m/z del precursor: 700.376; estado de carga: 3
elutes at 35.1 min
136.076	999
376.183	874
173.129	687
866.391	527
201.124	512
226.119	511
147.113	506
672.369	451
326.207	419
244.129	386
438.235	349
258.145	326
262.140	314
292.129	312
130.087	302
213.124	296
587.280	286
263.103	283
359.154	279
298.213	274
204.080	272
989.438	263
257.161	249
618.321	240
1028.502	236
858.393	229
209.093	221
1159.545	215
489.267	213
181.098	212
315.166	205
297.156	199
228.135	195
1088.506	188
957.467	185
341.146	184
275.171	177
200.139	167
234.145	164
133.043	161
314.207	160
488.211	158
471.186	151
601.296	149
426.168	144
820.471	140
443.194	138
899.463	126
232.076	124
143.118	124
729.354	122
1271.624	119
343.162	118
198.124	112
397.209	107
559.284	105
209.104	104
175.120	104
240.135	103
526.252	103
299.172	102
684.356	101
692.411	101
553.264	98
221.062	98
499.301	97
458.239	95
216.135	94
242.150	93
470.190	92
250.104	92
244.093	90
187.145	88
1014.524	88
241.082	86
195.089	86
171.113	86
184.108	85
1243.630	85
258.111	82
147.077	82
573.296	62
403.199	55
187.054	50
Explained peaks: 136.076 imm Y; 173.129 a2; 866.391 y7; 201.124 b2; 147.113 y1; 130.087 y1-17; 298.213 int LLA; 341.146 int PQD; 234.145 y2; 314.207 b3; 820.471 b8; 397.209 y3; 526.252 y4; 299.172 int GLQ; 692.411 b7; 216.135 y2-18; 470.190 int PQDE
Peptide call: SLLAHGLQLTAKPQDEYSK
Confidence in the match: 0.99
PTMs: none; Formula: C93H151N25O30; Theoretical neutral mass: 2098.1059 Da; Intensity explained: 29%; Backbone bonds with an ion: 9 of 18; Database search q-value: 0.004; Organism: Equus caballus; Observed mass: 2098.106 Da

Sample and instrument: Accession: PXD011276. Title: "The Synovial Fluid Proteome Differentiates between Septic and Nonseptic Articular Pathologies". The sample comes from Equus caballus. Recorded for this sample: material: synovial fluid; health: healthy; collection: post mortem, abattoir; extract: ProteoMiner low-abundance protein enrichment, on-bead tryptic digest. Proteins were digested with trypsin. Instrument | Q Exactive.